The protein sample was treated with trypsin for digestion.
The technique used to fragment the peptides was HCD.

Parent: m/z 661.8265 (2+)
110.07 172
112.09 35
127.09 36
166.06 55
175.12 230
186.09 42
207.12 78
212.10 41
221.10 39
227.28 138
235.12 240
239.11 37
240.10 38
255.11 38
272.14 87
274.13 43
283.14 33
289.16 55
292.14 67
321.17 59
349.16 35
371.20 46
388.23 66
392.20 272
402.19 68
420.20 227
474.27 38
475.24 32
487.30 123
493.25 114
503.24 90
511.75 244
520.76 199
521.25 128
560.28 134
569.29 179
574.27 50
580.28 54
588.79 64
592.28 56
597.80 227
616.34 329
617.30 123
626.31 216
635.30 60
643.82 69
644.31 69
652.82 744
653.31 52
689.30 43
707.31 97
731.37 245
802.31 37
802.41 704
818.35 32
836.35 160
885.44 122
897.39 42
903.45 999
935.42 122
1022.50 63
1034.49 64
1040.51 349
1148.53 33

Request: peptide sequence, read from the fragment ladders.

The neutral mass is 1321.638 Da for the 2+ precursor at m/z 661.8265.

y series read C-terminus first; origin at water plus a proton (19.018):
y1 175.12: +156.10 = R
y2 289.16: +114.04 = N
y3 388.23: +99.07 = V
y4 487.30: +99.07 = V
y5 616.34: +129.04 = E
y6 731.37: +115.03 = D
y7 802.41: +71.04 = A
y8 903.45: +101.04 = T
y9 1040.51: +137.06 = H
Beyond the last y ion, up to the whole peptide (MH+): 282.14 = residues not identified by this step

Series: b; read from: N-terminus; start: a proton (1.007):
b? 186.09: +185.08 = a gap that could be A + N, or G + Q
b? 283.14: +97.05 = P
b? 420.20: +137.06 = H
b? 521.25: +101.05 = T
b? 592.28: +71.03 = A
b? 707.31: +115.03 = D
b? 836.35: +129.04 = E
b? 935.42: +99.07 = V
b? 1034.49: +99.07 = V
b? 1148.53: +114.04 = N
MH+ - H2O - last b ion: 156.11 = R

That gives [185.08 Da]PHTADEVVNR; these steps do not settle the rest.

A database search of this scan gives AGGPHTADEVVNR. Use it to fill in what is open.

185.08 = AGG (calculated 185.080)
Calculated mass 1321.637 Da; observed 1321.638 Da.

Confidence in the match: near certain
Ions assigned:
| m/z | ion |
|---|---|
| 110.07 | H immonium |
| 112.09 | R-NH3 immonium |
| 175.12 | y1 |
| 186.09 | b3 |
| 207.12 | internal-PH-CO |
| 212.10 | internal-GGP |
| 221.10 | internal-HT-H2O |
| 235.12 | internal-PH |
| 239.11 | internal-HT |
| 272.14 | y2-NH3 |
| 283.14 | b4 |
| 289.16 | y2 |
| 292.14 | internal-GPH |
| 349.16 | internal-GGPH |
| 371.20 | y3-NH3 |
| 388.23 | y3 |
| 392.20 | a5 |
| 402.19 | b5-H2O |
| 420.20 | b5 |
| 487.30 | y4 |
| 493.25 | a6 |
| 503.24 | b6-H2O |
| 511.75 | y9-H2O²⁺ |
| 520.76 | y9²⁺ |
| 521.25 | b6 |
| 560.28 | y10-H2O²⁺ |
| 569.29 | y10²⁺ |
| 574.27 | b7-H2O |
| 588.79 | y11-H2O²⁺ |
| 592.28 | b7 |
| 597.80 | y11²⁺ |
| 616.34 | y5 |
| 617.30 | y12-H2O²⁺ |
| 626.31 | y12²⁺ |
| 652.82 | precursor-H2O²⁺ |
| 653.31 | precursor-NH3²⁺ |
| 689.30 | b8-H2O |
| 707.31 | b8 |
| 731.37 | y6 |
| 802.41 | y7 |
| 818.35 | b9-H2O |
| 836.35 | b9 |
| 885.44 | y8-H2O |
| 903.45 | y8 |
| 935.42 | b10 |
| 1022.50 | y9-H2O |
| 1034.49 | b11 |
| 1040.51 | y9 |
| 1148.53 | b12 |